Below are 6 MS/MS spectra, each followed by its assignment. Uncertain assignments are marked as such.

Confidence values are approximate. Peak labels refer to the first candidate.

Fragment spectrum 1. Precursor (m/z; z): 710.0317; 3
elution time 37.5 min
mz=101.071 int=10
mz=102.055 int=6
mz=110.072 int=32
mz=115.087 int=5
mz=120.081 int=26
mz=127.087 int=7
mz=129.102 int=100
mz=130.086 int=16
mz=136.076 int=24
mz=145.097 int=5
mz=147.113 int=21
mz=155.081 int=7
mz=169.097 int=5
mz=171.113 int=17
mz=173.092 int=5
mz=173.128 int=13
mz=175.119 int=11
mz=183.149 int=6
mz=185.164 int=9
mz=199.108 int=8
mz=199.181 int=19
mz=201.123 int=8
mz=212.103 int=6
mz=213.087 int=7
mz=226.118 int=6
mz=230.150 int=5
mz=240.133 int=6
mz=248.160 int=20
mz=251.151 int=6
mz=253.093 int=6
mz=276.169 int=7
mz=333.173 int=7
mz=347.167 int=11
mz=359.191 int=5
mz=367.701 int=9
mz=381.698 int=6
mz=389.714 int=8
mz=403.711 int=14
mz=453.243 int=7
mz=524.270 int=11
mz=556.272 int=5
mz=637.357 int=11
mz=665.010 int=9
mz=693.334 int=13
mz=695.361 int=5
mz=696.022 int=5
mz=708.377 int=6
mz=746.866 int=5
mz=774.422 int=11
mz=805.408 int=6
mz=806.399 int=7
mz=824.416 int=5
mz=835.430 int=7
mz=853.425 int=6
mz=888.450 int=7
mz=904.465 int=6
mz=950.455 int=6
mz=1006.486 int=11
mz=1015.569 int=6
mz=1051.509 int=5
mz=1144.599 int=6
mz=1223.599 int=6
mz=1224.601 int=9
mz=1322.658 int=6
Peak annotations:
- y1, 147.11
- y2, 248.16
- y4, 524.27
- y5, 637.36
- y6, 774.42
- y7, 888.45
- y8, 1051.51
- y10, 1223.60
- y11, 1322.66
- b2, 199.11
- b5, 556.27
- b6, 693.33
- b6++, 347.17
- b7++, 403.71
- b8++, 453.24
- y1-H2O, 129.10
- y1-NH3, 130.09
- y2-H2O, 230.15
- y3-H2O, 359.19
- y14-H2O++, 835.43
- a2, 171.11
- int TA-CO, 145.10
- int TA-H2O, 155.08
- int TA, 173.09
- int VT-CO, 173.13
- int VT, 201.12
- int HL, 251.15
- int DH, 253.09
- Imm-E, 102.06
- Imm-H, 110.07
- Imm-F, 120.08
- Imm-Y, 136.08
- y10 M+1, 1224.60
Peptide candidates: {"(+26.02)-TANKDHLVTAYNHLFETK": "70%"}
Measured neutral mass: 2127.073 Da

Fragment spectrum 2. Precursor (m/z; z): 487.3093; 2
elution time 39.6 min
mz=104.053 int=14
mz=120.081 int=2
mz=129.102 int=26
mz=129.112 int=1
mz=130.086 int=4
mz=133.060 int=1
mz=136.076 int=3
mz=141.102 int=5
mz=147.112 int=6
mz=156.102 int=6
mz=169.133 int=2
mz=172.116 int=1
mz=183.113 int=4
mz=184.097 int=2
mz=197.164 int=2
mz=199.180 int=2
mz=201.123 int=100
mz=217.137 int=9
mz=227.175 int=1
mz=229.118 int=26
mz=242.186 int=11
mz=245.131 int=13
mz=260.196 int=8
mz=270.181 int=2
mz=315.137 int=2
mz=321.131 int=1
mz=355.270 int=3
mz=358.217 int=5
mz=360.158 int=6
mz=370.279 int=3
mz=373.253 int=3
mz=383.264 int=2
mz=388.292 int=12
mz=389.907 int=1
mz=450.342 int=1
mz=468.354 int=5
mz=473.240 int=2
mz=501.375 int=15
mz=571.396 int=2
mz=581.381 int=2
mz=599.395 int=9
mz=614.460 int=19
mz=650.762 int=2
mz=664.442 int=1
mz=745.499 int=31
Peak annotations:
- y1, 147.11
- y2, 260.20
- y3, 388.29
- y4, 501.38
- y5, 614.46
- y6, 745.50
- y6++, 373.25
- b2, 229.12
- b3, 360.16
- b4, 473.24
- y1-H2O, 129.10
- y1-NH3, 130.09
- y2-H2O, 242.19
- y3-H2O, 370.28
- a2, 201.12
- int LI-CO, 199.18
- int IM-CO, 217.14
- int LI, 227.18
- int IM, 245.13
- int LIK, 355.27
- int IML, 358.22
- int LIKL, 468.35
- Imm-M, 104.05
Peptide candidates: {"DIMLIKLK": "99%"}
Monoisotopic mass: 972.6042 Da
Backbone bonds with an ion: 6 of 7
Measured neutral mass: 972.604 Da

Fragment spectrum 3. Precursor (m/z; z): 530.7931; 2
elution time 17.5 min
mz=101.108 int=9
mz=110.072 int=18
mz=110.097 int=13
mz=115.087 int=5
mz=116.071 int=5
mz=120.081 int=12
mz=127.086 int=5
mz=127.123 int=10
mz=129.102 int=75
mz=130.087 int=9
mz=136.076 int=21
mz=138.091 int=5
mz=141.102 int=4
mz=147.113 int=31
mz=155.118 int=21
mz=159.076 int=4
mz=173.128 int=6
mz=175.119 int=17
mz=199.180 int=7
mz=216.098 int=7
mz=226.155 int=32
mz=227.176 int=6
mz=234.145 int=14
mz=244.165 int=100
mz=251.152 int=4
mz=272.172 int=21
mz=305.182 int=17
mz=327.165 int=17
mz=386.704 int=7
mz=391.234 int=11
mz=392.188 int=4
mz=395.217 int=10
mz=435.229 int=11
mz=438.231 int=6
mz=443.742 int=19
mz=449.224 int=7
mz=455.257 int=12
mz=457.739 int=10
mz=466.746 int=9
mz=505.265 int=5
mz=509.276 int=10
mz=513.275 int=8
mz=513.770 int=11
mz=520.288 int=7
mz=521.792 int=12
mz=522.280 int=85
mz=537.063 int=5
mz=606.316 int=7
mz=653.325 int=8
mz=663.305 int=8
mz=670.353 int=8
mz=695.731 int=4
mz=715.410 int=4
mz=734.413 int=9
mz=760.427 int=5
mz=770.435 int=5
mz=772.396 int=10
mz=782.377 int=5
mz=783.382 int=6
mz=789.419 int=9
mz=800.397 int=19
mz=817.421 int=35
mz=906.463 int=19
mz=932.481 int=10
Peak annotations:
- y1, 147.11
- y2, 244.17
- y3, 391.23
- y5, 606.32
- y6, 734.41
- y8, 906.46
- b1, 155.12
- b3, 327.17
- b4, 455.26
- b6, 670.35
- b7, 817.42
- b8++, 457.74
- y1-H2O, 129.10
- y1-NH3, 130.09
- y2-H2O, 226.16
- b4-NH3, 438.23
- b6-NH3, 653.33
- b7-NH3, 800.40
- b8-NH3++, 449.22
- a1, 127.12
- a7, 789.42
- precursor-H2O++, 521.79
- precursor-NH3++, 522.28
- int TN, 216.10
- Imm-K, 101.11
- Imm-F, 120.08
Peptide candidates: {"(+26.02)-KGDKTNFPK": "90%"}
Monoisotopic mass: 1059.5713 Da
Backbone bonds with an ion: 6 of 8
Measured neutral mass: 1059.572 Da

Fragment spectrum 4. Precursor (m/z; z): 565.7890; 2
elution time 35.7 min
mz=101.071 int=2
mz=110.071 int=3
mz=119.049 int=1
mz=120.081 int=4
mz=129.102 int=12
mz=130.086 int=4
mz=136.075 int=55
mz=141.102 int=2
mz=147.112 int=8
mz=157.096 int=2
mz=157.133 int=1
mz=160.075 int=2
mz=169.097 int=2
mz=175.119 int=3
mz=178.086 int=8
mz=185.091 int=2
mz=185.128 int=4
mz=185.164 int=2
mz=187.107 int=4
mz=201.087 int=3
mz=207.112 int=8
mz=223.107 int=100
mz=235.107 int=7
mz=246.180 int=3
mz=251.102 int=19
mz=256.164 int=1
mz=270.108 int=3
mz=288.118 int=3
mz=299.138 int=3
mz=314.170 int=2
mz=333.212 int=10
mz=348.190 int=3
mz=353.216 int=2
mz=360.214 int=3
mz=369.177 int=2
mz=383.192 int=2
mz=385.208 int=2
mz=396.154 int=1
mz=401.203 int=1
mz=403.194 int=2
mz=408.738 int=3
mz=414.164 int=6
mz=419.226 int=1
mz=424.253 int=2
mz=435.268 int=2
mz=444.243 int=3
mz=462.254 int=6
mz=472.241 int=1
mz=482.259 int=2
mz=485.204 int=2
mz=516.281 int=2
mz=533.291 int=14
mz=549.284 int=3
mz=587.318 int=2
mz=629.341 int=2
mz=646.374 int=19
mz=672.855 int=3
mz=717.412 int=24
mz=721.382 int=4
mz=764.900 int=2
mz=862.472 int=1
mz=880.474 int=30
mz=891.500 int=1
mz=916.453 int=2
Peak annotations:
- y1, 147.11
- y2, 246.18
- y3, 333.21
- y5, 533.29
- y6, 646.37
- y7, 717.41
- b2, 270.11
- b4, 414.16
- y1-H2O, 129.10
- y1-NH3, 130.09
- b4-H2O, 396.15
- int EAS, 288.12
- int AIE, 314.17
- int AIEA, 385.21
- int IEAS, 401.20
Peptide candidates: {"(+26.02)-ENSGAIEASVK": "70%", "(+26.02)-ENSGAIAESVK": "15%"}
Measured neutral mass: 1129.563 Da

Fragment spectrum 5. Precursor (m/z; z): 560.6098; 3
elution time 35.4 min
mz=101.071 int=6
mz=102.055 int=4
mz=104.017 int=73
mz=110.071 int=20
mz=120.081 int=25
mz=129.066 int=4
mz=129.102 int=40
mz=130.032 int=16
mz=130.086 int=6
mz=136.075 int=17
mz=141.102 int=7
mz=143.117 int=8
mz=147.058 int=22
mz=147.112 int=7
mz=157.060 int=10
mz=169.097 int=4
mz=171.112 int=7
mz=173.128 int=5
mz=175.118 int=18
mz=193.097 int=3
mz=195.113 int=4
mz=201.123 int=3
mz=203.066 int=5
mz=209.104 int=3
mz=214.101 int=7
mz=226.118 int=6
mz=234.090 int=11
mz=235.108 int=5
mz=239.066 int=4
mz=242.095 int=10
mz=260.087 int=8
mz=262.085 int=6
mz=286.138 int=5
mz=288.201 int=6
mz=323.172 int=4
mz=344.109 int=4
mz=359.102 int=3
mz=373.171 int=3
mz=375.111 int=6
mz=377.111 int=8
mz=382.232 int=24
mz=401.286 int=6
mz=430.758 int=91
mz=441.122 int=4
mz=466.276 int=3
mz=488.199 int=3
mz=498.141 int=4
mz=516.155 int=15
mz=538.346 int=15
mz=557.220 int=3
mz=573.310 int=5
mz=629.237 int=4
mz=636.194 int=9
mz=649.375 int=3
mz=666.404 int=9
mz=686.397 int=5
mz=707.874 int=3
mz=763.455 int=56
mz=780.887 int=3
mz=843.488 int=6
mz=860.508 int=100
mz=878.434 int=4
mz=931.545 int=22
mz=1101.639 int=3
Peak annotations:
- y1, 175.12
- y2, 288.20
- y3, 401.29
- y4, 538.35
- y5, 666.40
- y6, 763.46
- y6++, 382.23
- y7, 860.51
- y7++, 430.76
- y8, 931.55
- y8++, 466.28
- b2, 262.09
- b3, 377.11
- b6, 636.19
- y5-NH3, 649.38
- y7-NH3, 843.49
- b3-H2O, 359.10
- a1, 147.06
- a2, 234.09
- int AP-CO, 141.10
- int GL-CO, 143.12
- int AP, 169.10
- int GL, 171.11
- int PP, 195.11
- int SD, 203.07
- int PQ, 226.12
- int SDG, 260.09
- int DGL, 286.14
- int PPQ, 323.17
- int SDGL, 373.17
- int DSDG, 375.11
- int PPQHL, 573.31
- int PPQHLI, 686.40
- Imm-Q, 101.07
- Imm-H, 110.07
Peptide candidates: {"C(+71.04)SDSDGLAPPQHLIR": "70%"}
Measured neutral mass: 1678.808 Da

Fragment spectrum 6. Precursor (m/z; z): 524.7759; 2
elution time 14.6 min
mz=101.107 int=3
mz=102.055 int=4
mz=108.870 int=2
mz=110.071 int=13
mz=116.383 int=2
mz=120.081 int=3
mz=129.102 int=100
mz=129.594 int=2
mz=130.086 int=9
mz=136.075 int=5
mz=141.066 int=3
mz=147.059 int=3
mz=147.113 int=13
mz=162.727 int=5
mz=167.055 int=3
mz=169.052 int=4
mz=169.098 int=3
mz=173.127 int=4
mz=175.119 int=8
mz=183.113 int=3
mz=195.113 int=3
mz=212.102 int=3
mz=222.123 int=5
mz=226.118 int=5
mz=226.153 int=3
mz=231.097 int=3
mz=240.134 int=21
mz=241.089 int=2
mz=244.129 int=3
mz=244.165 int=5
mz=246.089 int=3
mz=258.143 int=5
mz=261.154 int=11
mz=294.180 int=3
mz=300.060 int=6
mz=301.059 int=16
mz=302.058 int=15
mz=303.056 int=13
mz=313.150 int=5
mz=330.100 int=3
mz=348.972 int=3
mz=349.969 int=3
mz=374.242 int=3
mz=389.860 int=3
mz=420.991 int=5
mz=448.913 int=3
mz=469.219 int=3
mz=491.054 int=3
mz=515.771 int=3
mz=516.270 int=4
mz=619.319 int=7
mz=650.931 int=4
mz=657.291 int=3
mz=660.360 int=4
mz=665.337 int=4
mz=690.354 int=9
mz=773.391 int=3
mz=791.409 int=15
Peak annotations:
- y1, 147.11
- y2, 261.15
- y3, 374.24
- y5, 619.32
- y6, 690.35
- y7, 791.41
- b2, 258.14
- y1-H2O, 129.10
- y1-NH3, 130.09
- y2-NH3, 244.13
- y7-H2O, 773.39
- b2-H2O, 240.13
- b6-H2O, 657.29
- a1, 102.06
- precursor-H2O++, 515.77
- precursor-NH3++, 516.27
- Imm-K, 101.11
Peptide candidates: {"EKTAC(+71.04)AINK": "75%"}
Measured neutral mass: 1047.537 Da

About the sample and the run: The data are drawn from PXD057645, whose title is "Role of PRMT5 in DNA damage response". The sample derives from Homo sapiens. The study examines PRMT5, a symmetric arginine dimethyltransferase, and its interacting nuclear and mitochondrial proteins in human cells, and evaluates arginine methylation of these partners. Digestion protease: trypsin. Instrument: Orbitrap Exploris 240; fragmentation: HCD.